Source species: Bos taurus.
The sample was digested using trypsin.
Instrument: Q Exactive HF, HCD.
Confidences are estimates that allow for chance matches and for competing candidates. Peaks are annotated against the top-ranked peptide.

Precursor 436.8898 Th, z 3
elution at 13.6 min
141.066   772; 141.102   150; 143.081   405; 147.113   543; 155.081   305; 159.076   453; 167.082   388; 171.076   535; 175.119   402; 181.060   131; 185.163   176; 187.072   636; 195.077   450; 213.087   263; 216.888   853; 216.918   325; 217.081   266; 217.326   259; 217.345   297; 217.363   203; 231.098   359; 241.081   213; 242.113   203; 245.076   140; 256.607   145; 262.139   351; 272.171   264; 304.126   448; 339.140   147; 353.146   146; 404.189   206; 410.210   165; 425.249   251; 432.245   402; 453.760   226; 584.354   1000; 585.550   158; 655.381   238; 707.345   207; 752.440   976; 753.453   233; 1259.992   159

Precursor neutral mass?
Result 1307.648 Da; calc: (m/z − 1.00728) × 3.

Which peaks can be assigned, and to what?
- y1+, 175.119
- y2+, 272.171
- y5+, 584.354
- y6+, 655.381
- y7+, 752.440
- y8++, 425.249
- y9++, 453.760
- b2+, 187.072
- a2+, 159.076
- int. SGP, 242.113

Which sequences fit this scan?
1. ADESGPPAPSKPR, 99%

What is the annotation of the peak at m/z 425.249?
The ion at m/z 425.249 is y8++, corresponding to the last 8 residues (PPAPSKPR), charge 2+.

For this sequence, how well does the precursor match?
Compared with the calculated m/z (436.8896), the error amounts to +0.5 ppm.

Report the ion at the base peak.
m/z 584.354 is identified as y5+, representing the last 5 residues (PSKPR), charge 1+.

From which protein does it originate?
PDS5 cohesin associated factor A (PDS5A, A0A3Q1MP68), residues 1339 to 1351.